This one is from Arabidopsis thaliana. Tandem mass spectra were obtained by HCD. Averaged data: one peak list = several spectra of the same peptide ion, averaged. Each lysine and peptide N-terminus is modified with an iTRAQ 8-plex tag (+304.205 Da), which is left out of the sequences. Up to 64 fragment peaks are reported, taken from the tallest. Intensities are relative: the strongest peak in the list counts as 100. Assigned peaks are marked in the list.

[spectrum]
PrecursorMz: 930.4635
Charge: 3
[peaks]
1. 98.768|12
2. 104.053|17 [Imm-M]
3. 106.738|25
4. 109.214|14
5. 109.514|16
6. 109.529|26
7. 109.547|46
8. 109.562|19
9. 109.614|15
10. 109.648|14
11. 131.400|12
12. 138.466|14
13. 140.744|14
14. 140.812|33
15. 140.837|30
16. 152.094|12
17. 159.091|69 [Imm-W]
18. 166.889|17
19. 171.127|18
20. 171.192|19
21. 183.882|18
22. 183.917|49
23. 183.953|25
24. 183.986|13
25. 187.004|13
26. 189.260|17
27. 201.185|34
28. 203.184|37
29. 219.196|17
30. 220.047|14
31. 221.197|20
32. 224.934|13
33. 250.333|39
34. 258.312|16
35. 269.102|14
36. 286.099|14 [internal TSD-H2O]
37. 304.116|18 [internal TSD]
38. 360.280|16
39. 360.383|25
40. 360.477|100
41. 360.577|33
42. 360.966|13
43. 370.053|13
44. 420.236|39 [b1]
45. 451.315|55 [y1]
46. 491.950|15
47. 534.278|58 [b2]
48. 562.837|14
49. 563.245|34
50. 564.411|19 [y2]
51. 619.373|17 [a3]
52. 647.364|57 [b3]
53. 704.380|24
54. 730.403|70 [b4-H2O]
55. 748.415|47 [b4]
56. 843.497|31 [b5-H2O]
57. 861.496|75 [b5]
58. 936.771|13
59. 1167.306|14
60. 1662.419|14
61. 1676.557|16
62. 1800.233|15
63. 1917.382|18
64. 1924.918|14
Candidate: DNLTLWTSDMQDDAADEIK
P(correct): 0.90
PTMs: only the fixed ones | Intensity explained: 35% | Backbone bonds with an ion: 7 of 18 | Protein match: 14-3-3-like protein GF14 omega (GRF2, Q01525) | Protein positions: 229-247